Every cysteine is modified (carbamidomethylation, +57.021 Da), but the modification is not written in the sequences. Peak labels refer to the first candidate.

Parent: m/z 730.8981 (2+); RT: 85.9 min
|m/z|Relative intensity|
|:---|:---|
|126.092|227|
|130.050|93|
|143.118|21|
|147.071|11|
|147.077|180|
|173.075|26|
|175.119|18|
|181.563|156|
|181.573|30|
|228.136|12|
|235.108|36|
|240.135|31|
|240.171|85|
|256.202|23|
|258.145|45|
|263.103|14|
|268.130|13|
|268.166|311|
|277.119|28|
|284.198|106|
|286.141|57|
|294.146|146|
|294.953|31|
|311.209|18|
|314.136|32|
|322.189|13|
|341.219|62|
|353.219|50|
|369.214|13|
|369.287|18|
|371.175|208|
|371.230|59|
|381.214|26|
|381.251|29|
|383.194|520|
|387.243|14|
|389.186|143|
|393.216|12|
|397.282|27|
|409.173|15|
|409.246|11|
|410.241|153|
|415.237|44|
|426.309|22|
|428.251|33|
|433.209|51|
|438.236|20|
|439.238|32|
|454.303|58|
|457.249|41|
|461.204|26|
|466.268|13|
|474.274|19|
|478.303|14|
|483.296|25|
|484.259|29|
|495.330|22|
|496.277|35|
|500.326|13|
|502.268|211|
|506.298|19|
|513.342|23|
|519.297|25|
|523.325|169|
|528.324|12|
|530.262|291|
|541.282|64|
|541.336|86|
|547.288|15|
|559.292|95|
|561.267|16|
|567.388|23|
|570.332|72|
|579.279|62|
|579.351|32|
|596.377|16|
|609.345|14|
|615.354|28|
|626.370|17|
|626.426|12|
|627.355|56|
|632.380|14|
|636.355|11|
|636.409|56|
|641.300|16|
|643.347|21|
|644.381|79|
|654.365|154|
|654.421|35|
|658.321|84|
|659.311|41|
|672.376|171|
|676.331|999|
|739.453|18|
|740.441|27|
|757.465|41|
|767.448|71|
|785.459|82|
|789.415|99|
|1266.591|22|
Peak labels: y5 (676.331), internal PK[Acetyl]D (383.194), internal PK[Acetyl] (268.166), internal PK[Acetyl]DF (530.262), immonium K(ac)-NH3 (126.092), b4 (502.268), b3-H2O (371.175), y1 (147.077), b6 (672.376), b6-H2O (654.365), y2 (294.146), b3 (389.186), internal K[Acetyl]L (284.198), y6 (789.415), b5 (559.292), y1-NH3 (130.050), internal PK[Acetyl]-CO (240.171), y5-H2O (658.321), b7 (785.459), a6 (644.381), b7-H2O (767.448), b5-H2O (541.282), internal K[Acetyl]LG (341.219), y4 (579.279), internal SK[Acetyl]L (371.230), internal K[Acetyl]LGL (454.303), internal K[Acetyl]D (286.141), internal K[Acetyl]DF (433.209), internal SK[Acetyl]L-H2O (353.219), internal SK[Acetyl] (258.145), y5-NH3 (659.311), a7 (757.465), internal DF-CO (235.108), internal IPK[Acetyl]D (496.277), internal SK[Acetyl]LG (428.251), internal SK[Acetyl]-H2O (240.135), b4-H2O (484.259), internal IPK[Acetyl] (381.251), y2-NH3 (277.119), internal LGLI (397.282), internal K[Acetyl]L-CO (256.202), immonium K(ac) (143.118), a4 (474.274), y4-H2O (561.267), y3 (409.173), internal DF (263.103)
Plausible peptides:
1) MSK[Acetyl]LGLIPK[Acetyl]DFQ: 0.90
Theoretical neutral mass: 1459.7745 Da; Share of listed intensity explained: 76%; Backbone bonds with an ion: 9 of 11; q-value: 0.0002; Protein's organism: Saccharomyces cerevisiae; Observed mass: 1459.782 Da

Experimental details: Sample species: Saccharomyces cerevisiae. The sample: material: cells; medium: medium lacking leucine and uracil. Proteolysis: trypsin. Note that the data were acquired on Orbitrap Eclipse with HCD fragmentation.